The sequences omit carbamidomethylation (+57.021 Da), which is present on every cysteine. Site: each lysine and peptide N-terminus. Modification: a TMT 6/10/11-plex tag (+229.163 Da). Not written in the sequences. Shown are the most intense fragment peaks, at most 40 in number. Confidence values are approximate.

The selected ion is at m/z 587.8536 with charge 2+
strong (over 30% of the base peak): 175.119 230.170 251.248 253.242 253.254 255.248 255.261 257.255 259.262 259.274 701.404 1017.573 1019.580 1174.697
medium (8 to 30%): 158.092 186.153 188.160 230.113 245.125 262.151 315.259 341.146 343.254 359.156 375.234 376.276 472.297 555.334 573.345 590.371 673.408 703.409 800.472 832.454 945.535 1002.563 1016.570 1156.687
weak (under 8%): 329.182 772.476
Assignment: LETQVLSR
How sure: confident, 99%
Next best: none close
Modified residues: only the fixed ones
Molecular formula: C48[13C]4H92N13[15N]O16
Matched intensity: 38%
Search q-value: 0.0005
Taxon: Mytilus galloprovincialis
Measured neutral mass: 1173.693 Da
Fragment ions: [(158.092, "y1-NH3"), (175.119, "y1"), (230.170, "cleaved tag"), (245.125, "y2-NH3"), (262.151, "y2"), (315.259, "a1"), (329.182, "internal TQV"), (341.146, "internal ETQ-H2O"), (343.254, "b1"), (359.156, "internal ETQ"), (375.234, "y3"), (472.297, "b2"), (555.334, "b3-H2O"), (573.345, "b3"), (673.408, "a4"), (701.404, "b4"), (703.409, "y6"), (772.476, "a5"), (800.472, "b5"), (832.454, "y7"), (1174.697, "p")]

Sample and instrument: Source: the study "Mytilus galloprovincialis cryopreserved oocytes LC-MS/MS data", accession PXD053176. Species: Mytilus galloprovincialis. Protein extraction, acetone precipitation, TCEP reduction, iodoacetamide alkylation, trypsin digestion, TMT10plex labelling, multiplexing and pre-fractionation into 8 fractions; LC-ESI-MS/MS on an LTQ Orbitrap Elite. Protease for the digest: trypsin. Spectra from LTQ Orbitrap Elite.